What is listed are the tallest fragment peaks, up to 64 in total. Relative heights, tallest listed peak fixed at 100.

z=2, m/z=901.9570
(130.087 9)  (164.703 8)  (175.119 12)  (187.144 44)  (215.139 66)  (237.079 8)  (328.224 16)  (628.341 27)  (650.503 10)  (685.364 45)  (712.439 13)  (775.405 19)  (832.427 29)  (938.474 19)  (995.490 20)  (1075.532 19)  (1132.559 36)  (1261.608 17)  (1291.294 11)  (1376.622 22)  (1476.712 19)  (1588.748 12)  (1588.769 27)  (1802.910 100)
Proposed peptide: TIIVDE(cam)HYFPEINR (prob. 30%) or TIIVDEHYFPE(cam)INR (prob. 25%) or TIIVDEH(cam)YFPEINR (prob. 10%)
Measured neutral mass: 1801.899 Da
Assignments (best match):
- 175.119: y1 +R
- 628.341: y5
- 775.405: y6 +F
- 938.474: y7 +Y
- 1075.532: y8 +H
- 1261.608: y9 +E(cam)
- 1376.622: y10 +D
- 1588.769: y12 +IV
- 215.139: b2 +TI
- 328.224: b3 +I
- 187.144: a2
- 1802.910: prec

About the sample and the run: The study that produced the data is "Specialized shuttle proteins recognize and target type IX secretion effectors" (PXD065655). The sample comes from Flavobacterium johnsoniae. Sample conditions: strain: CJ1827 (streptomycin-resistant derivative of ATCC 17061); material: cell lysate; medium: Casitone Yeast Extract (CYE); extract: anti-GFP co-immunoprecipitation after DSSO cross-linking. The digesting enzyme was trypsin. Instrument of acquisition: Q Exactive Plus. Peaks come from MaxQuant's processed lists, in which most multiply charged fragments are given as 1+.